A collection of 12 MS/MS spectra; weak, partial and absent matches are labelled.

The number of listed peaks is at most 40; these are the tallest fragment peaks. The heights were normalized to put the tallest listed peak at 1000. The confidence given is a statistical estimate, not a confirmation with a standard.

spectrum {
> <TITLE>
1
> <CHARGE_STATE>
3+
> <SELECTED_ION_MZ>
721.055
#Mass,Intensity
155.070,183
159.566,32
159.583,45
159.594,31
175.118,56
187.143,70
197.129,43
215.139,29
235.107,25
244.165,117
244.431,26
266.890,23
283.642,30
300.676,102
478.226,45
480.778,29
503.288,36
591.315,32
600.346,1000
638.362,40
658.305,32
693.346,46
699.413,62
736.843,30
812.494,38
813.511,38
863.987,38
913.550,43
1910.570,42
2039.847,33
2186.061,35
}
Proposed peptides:
1) LSNYLTNVDDITLVPGTLGR (probable)
Modifications: none
Formula: C95H157N25O32
Theoretical neutral mass: 2160.1426 Da
Organism: Homo sapiens
Measured neutral mass: 2160.143 Da
Fragment annotation:
- 175.118: y(1)+
- 503.288: y(5)+
- 600.346: y(6)+
- 300.676: y(6)++
- 699.413: y(7)+
- 812.494: y(8)+
- 913.550: y(9)+
- 478.226: b(4)+
- 591.315: b(5)+
- 187.143: int LT-CO
- 197.129: int VP
- 215.139: int LT

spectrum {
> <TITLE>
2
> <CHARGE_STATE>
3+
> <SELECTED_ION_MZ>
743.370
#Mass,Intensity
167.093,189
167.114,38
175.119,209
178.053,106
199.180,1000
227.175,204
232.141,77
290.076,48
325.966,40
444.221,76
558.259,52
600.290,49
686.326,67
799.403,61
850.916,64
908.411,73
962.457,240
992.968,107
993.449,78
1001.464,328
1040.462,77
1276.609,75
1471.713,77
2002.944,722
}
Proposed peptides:
1) LISVDTEH[Carbamidomethyl]SNIYLQNGPDR (possible)
2) LISVDTE[Carbamidomethyl]HSNIYLQNGPDR (unlikely)
3) LISVD[Carbamidomethyl]TEHSNIYLQNGPDR (unlikely)
Measured neutral mass: 2227.088 Da
Fragment annotation (best match):
- 175.119: y(1)+
- 444.221: y(4)+
- 558.259: y(5)+
- 686.326: y(6)+
- 799.403: y(7)+
- 962.457: y(8)+
- 1276.609: y(11)+
- 850.916: y(14)++
- 908.411: y(15)++
- 1001.464: y(17)++
- 227.175: b(2)+
- 992.968: y(17)-NH3++
- 199.180: a(2)+

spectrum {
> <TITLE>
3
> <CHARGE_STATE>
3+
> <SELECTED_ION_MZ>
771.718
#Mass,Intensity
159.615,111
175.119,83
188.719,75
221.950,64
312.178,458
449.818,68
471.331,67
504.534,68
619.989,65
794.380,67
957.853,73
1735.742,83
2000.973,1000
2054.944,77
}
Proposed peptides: not identified
Measured neutral mass: 2312.132 Da

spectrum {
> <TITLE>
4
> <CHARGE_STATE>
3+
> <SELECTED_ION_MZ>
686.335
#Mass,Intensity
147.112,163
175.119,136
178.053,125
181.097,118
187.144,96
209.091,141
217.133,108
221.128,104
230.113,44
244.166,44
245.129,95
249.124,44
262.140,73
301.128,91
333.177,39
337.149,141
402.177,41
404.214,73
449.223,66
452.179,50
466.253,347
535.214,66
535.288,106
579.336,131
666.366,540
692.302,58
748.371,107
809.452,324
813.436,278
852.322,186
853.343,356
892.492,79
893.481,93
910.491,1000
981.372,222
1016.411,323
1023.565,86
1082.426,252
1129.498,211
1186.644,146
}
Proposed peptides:
1) EPQDTYHYLPFSLPH[Carbamidomethyl]R (likely)
Measured neutral mass: 2055.983 Da
Fragment annotation:
- 175.119: y(1)+
- 466.253: y(3)+
- 579.336: y(4)+
- 666.366: y(5)+
- 813.436: y(6)+
- 910.491: y(7)+
- 1023.565: y(8)+
- 1186.644: y(9)+
- 449.223: y(3)-NH3+
- 209.091: b(2)-H2O+
- 337.149: b(3)-H2O+
- 452.179: b(4)-H2O+
- 853.343: b(7)-H2O+
- 1016.411: b(8)-H2O+
- 1129.498: b(9)-H2O+
- 217.133: int PF-CO
- 245.129: int PF
- 301.128: int YH
- 402.177: int TYH

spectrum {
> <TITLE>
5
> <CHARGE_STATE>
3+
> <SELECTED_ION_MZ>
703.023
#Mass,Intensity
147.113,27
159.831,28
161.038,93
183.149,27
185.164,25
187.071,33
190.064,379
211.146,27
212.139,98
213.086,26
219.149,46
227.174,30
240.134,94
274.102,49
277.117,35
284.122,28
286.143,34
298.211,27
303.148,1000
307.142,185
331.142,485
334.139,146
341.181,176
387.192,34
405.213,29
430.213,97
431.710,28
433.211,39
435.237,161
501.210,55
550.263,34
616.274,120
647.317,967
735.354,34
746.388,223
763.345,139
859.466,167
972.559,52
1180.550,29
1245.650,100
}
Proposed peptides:
1) [Carbamidomethyl]-C[Carbamidomethyl]LVGEFVSDALLVPDKC[Carbamidomethyl]K (likely)
Measured neutral mass: 2106.047 Da
Fragment annotation:
- 147.113: y(1)+
- 307.142: y(2)+
- 435.237: y(3)+
- 550.263: y(4)+
- 647.317: y(5)+
- 746.388: y(6)+
- 859.466: y(7)+
- 972.559: y(8)+
- 1245.650: y(11)+
- 331.142: b(2)+
- 430.213: b(3)+
- 616.274: b(5)+
- 763.345: b(6)+
- 190.064: a(1)+
- 303.148: a(2)+
- 187.071: int GE
- 213.086: int PD
- 227.174: int LL
- 274.102: int SDA
- 277.117: int EF
- 298.211: int ALL
- 334.139: int GEF
- 341.181: int PDK
- 433.211: int VGEF
- 501.210: int PDKC[Carbamidomethyl]

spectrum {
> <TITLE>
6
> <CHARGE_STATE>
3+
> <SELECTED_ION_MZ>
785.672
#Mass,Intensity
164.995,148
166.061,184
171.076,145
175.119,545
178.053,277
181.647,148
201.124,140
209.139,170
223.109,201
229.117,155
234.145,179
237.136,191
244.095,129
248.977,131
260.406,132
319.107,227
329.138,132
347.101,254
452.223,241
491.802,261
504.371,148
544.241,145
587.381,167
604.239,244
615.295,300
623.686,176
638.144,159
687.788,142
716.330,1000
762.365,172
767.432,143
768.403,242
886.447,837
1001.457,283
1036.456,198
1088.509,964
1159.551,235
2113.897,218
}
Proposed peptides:
1) [Carbamidomethyl]-C[Carbamidomethyl]EKEPSFTC[Carbamidomethyl]ASDGLTYYNR (possible)
2) C[Carbamidomethyl]E[Carbamidomethyl]KEPSFTC[Carbamidomethyl]ASDGLTYYNR (unlikely)
Measured neutral mass: 2353.994 Da
Fragment annotation (best match):
- 175.119: y(1)+
- 452.223: y(3)+
- 615.295: y(4)+
- 716.330: y(5)+
- 886.447: y(7)+
- 1001.457: y(8)+
- 1088.509: y(9)+
- 1159.551: y(10)+
- 347.101: b(2)+
- 604.239: b(4)+
- 1036.456: b(8)+
- 319.107: a(2)+

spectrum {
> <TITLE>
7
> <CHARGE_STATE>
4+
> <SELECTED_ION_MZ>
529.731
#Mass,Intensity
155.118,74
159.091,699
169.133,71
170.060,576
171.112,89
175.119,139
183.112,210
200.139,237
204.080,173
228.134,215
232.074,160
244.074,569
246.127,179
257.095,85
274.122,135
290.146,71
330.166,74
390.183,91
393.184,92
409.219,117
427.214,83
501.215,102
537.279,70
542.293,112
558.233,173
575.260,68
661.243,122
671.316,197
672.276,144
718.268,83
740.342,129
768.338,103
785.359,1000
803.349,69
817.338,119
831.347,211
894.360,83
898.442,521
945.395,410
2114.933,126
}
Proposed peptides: not identified
Measured neutral mass: 2114.895 Da

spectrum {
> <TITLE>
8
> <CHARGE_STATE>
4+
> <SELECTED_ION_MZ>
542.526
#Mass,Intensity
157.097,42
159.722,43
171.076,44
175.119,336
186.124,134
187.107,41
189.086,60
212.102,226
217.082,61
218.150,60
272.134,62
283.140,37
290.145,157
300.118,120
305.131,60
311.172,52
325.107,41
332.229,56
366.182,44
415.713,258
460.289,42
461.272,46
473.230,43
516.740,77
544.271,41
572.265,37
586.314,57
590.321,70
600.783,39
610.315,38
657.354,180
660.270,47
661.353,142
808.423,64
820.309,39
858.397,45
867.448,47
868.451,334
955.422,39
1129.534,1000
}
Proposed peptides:
1) IKTDGAAPNVAPSDVGGGGGRN[Deamidated]R (probable)
Modifications: deamidation on N22
Formula: C88H147N31O33
Theoretical neutral mass: 2166.0778 Da
Organism: Homo sapiens
Measured neutral mass: 2166.075 Da
Fragment annotation:
- 175.119: y(1)+
- 290.145: y(2)+
- 366.182: y(8)++
- 415.713: y(9)++
- 473.230: y(10)++
- 516.740: y(11)++
- 1129.534: y(12)+
- 600.783: y(13)++
- 586.314: b(6)+
- 657.354: b(7)+
- 868.451: b(9)+
- 272.134: y(5)-NH3++
- 157.097: int VG
- 189.086: int TD-CO
- 212.102: int PN
- 217.082: int TD
- 283.140: int APN
- 300.118: int PSD
- 311.172: int PNV

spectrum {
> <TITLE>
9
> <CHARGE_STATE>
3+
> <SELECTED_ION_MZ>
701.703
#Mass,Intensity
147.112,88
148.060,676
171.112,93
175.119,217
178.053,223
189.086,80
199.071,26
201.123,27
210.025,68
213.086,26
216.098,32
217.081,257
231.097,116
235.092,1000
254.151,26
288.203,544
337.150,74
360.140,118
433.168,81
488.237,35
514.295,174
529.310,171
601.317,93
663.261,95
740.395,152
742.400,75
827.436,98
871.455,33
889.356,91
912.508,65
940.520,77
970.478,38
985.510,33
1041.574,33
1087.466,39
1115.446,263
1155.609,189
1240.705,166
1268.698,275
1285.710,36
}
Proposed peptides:
1) GLTTRPGSGLTNIKTEEISE (probable)
Modifications: none
Formula: C88H151N25O34
Theoretical neutral mass: 2102.0855 Da
Organism: Homo sapiens
Measured neutral mass: 2102.087 Da
Fragment annotation:
- 148.060: y(1)+
- 235.092: y(2)+
- 171.112: b(2)+
- 529.310: b(5)+
- 827.436: b(9)+
- 940.520: b(10)+
- 1041.574: b(11)+
- 1155.609: b(12)+
- 1268.698: b(13)+
- 217.081: y(2)-H2O+
- 254.151: b(3)-H2O+
- 1240.705: a(13)+
- 201.123: int IS
- 213.086: int TE-H2O
- 216.098: int TN
- 231.097: int TE
- 360.140: int TEE
- 488.237: int KTEE

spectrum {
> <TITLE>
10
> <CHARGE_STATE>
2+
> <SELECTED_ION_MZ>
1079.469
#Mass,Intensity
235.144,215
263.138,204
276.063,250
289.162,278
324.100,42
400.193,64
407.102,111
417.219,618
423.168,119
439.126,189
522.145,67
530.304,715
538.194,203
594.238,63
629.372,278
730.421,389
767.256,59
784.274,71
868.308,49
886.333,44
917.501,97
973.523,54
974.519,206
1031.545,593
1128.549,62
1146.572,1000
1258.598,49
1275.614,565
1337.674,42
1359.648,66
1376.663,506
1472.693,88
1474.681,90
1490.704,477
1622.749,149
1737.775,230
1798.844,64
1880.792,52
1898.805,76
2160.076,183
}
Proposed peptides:
1) VYC[Carbamidomethyl]DMNTEN[Deamidated]GGWTVIQNR (unlikely)
2) VYC[Carbamidomethyl]DMN[Deamidated]TENGGWTVIQNR (unlikely)
Measured neutral mass: 2156.923 Da
Fragment annotation (best match):
- 289.162: y(2)+
- 417.219: y(3)+
- 530.304: y(4)+
- 629.372: y(5)+
- 730.421: y(6)+
- 973.523: y(8)+
- 263.138: b(2)+
- 423.168: b(3)+
- 538.194: b(4)+
- 400.193: y(3)-NH3+
- 1128.549: y(10)-NH3+
- 235.144: a(2)+
- 407.102: int C[Carbamidomethyl]DM
- 439.126: int YC[Carbamidomethyl]D

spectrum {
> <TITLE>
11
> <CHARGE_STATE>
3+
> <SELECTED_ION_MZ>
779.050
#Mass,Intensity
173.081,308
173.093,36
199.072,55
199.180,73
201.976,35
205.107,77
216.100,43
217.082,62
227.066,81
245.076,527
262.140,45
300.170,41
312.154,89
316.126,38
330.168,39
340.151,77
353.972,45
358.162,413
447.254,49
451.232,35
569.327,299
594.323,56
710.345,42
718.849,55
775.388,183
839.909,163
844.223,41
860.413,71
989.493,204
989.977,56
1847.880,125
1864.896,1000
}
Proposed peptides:
1) EDLIWELLNQAQEHFGKDK plus a sodium ion in place of a proton (+21.982 Da), site not determined (probable)
Organism: Homo sapiens
Measured neutral mass: 2334.128 Da
Fragment annotation:
- 262.140: y(2)+
- 447.254: y(4)+
- 594.323: y(5)+
- 718.849: y(12)++
- 775.388: y(13)++
- 839.909: y(14)++
- 1864.896: y(15)+
- 989.493: y(16)++
- 245.076: b(2)+
- 358.162: b(3)+
- 1847.880: y(15)-NH3+
- 227.066: b(2)-H2O+
- 340.151: b(3)-H2O+
- 217.082: a(2)+
- 330.168: a(3)+
- 300.170: int IW
- 316.126: int WE

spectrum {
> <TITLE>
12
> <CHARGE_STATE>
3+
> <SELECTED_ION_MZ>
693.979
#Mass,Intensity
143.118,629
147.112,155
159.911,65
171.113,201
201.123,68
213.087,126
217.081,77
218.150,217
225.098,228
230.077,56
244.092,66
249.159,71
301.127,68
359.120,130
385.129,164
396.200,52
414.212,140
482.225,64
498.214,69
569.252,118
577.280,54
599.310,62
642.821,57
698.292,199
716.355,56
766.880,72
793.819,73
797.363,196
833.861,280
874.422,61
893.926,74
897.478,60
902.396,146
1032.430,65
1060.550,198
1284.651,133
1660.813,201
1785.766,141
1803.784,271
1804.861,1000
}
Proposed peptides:
1) LYHSEAFTVNFGDTEEAK plus a sodium ion in place of a proton (+21.982 Da), site not determined (possible)
Measured neutral mass: 2078.915 Da
Fragment annotation:
- 147.112: y(1)+
- 218.150: y(2)+
- 498.214: y(4)+
- 1032.430: y(9)+
- 833.861: y(15)++
- 1803.784: y(16)+
- 902.396: y(16)++
- 414.212: b(3)+
- 201.123: y(2)-NH3+
- 1785.766: y(16)-H2O+
- 396.200: b(3)-H2O+
- 249.159: a(2)+

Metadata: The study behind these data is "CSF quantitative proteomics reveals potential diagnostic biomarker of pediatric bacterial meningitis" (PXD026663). Source organism: Homo sapiens. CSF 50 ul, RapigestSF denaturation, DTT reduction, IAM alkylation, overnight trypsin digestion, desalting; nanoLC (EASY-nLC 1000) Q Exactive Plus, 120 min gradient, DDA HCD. The proteins underwent trypsin digestion. The software merged each recognised isotope cluster into one peak at charge 1.